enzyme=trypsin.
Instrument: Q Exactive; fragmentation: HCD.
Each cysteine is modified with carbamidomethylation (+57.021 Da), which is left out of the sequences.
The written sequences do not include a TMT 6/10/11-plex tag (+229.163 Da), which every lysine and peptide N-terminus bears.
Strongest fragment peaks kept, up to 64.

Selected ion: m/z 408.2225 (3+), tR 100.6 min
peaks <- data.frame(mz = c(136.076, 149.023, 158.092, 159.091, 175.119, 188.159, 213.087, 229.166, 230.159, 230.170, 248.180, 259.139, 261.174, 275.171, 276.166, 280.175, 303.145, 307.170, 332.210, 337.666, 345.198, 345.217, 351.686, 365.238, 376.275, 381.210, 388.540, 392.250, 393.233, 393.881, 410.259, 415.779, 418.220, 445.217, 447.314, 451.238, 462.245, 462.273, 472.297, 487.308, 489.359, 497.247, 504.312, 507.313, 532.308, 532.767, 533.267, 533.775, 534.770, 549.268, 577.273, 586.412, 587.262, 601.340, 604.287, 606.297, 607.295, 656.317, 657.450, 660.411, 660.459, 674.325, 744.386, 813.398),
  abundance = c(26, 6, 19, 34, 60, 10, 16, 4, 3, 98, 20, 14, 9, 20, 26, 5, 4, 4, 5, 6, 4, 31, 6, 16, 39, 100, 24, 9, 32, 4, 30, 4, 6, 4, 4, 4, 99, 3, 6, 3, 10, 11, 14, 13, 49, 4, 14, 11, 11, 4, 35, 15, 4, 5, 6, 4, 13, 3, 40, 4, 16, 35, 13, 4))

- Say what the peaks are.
  y1+ +R at 175.12, y2+ +T at 276.17, y3+ +W at 462.25, y4+ +D at 577.27, y5+ +P at 674.33, y5++ at 337.67, b1+ +Y at 393.23, b2++ +R at 275.17, b4++ +PD at 381.21, y1-NH3+ at 158.09, y2-NH3+ at 259.14, y3-NH3+ at 445.22, y5-H2O+ at 656.32, y6-NH3+ at 813.40, b2-NH3+ at 532.31, b4-NH3+ at 744.39, a1+ at 365.24, int(PD) at 213.09, Y immonium at 136.08, W immonium at 159.09, intact tag at 230.17

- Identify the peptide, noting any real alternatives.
  YRPDWTR (confidence 99%)